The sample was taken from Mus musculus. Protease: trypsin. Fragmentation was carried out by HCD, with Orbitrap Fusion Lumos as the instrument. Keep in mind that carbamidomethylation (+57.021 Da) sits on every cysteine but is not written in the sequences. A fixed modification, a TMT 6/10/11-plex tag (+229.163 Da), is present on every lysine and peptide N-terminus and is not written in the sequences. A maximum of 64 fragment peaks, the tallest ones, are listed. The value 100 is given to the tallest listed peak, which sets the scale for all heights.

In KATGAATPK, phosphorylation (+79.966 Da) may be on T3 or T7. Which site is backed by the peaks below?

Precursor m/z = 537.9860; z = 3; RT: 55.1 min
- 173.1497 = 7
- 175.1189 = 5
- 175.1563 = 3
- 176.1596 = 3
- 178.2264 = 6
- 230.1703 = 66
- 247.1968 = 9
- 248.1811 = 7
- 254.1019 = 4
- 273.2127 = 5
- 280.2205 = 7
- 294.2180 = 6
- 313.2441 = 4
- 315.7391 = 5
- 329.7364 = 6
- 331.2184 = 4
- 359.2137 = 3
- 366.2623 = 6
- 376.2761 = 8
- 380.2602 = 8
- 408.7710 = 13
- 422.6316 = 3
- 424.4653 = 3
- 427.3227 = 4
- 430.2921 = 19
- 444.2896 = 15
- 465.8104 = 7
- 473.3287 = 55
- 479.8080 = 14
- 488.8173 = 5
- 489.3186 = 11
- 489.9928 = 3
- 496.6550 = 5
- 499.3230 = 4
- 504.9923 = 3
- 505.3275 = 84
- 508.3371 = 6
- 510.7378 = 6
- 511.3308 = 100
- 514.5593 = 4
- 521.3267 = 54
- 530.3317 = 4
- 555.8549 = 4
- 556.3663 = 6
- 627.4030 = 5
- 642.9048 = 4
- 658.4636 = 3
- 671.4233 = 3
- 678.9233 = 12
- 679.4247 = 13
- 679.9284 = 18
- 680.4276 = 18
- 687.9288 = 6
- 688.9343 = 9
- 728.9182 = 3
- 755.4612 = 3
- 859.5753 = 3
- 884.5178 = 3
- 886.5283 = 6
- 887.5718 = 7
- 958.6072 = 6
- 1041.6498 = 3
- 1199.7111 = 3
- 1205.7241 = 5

The peptide is KATGAAT(ph)PK, with the modification on T7. A fit to b_4^2+ at 408.7710, b_5^2+ at 444.2896 and b_6^2+ at 479.8080 is obtained with T7 and not with T3.

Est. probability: 99%
Fragment assignments: 376.28 is y_1 | 473.33 is y_2 | 294.22 is b_1^2+ | 658.46 is b_2 | 329.74 is b_2^2+ | 380.26 is b_3^2+ | 408.77 is b_4^2+ | 887.57 is b_5 | 444.29 is b_5^2+ | 958.61 is b_6 | 479.81 is b_6^2+ | 556.37 is y_3-H3PO4 | 627.40 is y_4-H3PO4 | 755.46 is y_6-H3PO4 | 1041.65 is b_7-H3PO4 | 521.33 is b_7-H3PO4^2+ | 859.58 is a_5 | 505.33 is parent-H3PO4^3+ | 230.17 is whole tag